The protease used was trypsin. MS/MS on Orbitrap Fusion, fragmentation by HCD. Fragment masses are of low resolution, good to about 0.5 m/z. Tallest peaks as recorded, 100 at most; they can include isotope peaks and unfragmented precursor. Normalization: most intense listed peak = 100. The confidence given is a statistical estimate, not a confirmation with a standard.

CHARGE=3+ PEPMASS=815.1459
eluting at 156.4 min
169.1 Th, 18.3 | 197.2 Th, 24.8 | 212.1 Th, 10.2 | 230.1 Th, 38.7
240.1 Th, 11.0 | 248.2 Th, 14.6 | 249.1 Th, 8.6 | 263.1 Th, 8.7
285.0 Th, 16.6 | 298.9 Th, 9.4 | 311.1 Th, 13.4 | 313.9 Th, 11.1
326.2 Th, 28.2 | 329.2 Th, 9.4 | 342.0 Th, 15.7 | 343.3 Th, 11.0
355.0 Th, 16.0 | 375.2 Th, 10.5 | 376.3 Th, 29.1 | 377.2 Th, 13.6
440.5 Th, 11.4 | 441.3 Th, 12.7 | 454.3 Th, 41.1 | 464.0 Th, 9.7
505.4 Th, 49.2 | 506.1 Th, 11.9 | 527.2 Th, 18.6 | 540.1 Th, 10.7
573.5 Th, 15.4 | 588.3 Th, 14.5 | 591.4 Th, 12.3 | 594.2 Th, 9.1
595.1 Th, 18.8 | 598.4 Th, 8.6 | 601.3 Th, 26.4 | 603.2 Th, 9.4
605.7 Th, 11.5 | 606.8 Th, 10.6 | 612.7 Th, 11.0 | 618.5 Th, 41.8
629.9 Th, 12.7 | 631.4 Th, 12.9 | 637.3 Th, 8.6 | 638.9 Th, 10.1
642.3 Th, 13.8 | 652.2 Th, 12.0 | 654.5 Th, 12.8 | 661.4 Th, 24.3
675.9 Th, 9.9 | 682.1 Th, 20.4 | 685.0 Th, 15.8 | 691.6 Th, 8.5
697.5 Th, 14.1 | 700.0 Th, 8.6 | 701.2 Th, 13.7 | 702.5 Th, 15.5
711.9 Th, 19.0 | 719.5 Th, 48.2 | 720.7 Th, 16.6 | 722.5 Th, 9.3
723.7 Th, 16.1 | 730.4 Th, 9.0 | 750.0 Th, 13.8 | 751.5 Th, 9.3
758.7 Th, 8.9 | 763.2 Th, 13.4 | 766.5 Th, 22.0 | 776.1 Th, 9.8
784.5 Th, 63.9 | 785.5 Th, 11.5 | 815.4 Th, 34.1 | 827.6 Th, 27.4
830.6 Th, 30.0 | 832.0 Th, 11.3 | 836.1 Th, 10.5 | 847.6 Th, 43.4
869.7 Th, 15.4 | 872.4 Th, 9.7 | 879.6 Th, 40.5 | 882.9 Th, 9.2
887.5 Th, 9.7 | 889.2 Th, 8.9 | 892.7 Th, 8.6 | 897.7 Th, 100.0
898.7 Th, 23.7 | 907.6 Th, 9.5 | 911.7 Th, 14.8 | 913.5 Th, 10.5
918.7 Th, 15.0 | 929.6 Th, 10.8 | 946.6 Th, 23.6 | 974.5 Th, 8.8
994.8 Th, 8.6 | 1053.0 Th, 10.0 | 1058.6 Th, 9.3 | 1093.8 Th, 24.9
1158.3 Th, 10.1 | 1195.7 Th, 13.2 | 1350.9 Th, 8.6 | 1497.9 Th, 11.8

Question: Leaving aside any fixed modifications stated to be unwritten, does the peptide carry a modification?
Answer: Yes. The peptide carries the following: a TMT 6/10/11-plex tag on the N-terminus and a TMT 6/10/11-plex tag on K18.

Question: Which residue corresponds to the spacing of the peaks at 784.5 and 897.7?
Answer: The interval measures 113.2 and matches leucine or isoleucine (L/I), residue mass 113.1.

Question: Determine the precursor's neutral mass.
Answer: Subtract 1.00728 from the m/z and multiply the result by 3: 2442.416 Da.

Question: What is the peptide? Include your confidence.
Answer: [+229.1629]-PLLSGSIPVEQFVQTLEK[+229.1629]
Confidence: near certain

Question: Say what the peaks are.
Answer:
* 376.3 = y1
* 505.4 = y2
* 618.5 = y3
* 719.5 = y4
* 847.6 = y5
* 946.6 = y6
* 697.5 = b5
* 784.5 = b6
* 897.7 = b7
* 1497.9 = b12
* 913.5 = b15²⁺
* 929.6 = y6-NH3
* 766.5 = b6-H2O
* 879.6 = b7-H2O
* 869.7 = a7
* 675.9 = y9²⁺ or b11²⁺
* 830.6 = y12²⁺ or y5-NH3
* 1093.8 = b9 or y7
* 1350.9 = b11 or y9
* 785.5 = b6 13C
* 898.7 = b7 13C

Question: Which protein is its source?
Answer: Integrator complex subunit 9 (INTS9, Q9NV88), residues 583 to 600.

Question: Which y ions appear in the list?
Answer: y1, y2, y3, y4, y5 and y6.